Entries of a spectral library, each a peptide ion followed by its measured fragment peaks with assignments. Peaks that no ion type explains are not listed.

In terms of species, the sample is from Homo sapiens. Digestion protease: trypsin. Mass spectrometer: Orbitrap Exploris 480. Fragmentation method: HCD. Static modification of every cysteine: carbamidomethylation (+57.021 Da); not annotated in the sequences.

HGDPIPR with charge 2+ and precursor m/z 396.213
158.093  2 y_1-NH3
167.094  5 a_2
175.120  13 y_1
183.150  7 internal PI-CO
195.088  20 b_2
211.145  3 internal PI
255.146  14 y_2-NH3
272.173  8 y_2
292.105  10 b_3-H2O
310.116  26 b_3
387.209  3 precursor-H2O²⁺
407.170  2 b_4
482.310  100 y_4
492.259  2 a_5
520.255  3 b_5
597.338  4 y_5
654.359  22 y_6
Confidence: 0.99

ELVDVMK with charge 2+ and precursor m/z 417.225
129.102  42 y_1-H2O
130.086  29 y_1-NH3
147.113  72 y_1
187.108  13 internal VD-CO
215.103  32 internal VD
215.139  53 a_2
225.123  10 b_2-H2O
243.134  7 b_2
260.142  6 y_2-H2O
278.153  60 y_2
296.161  9 y_5²⁺
314.172  22 internal VDV
324.192  8 b_3-H2O
377.222  29 y_3
439.219  13 b_4-H2O
492.248  100 y_4
591.317  69 y_5
704.399  5 y_6
Confidence: 0.99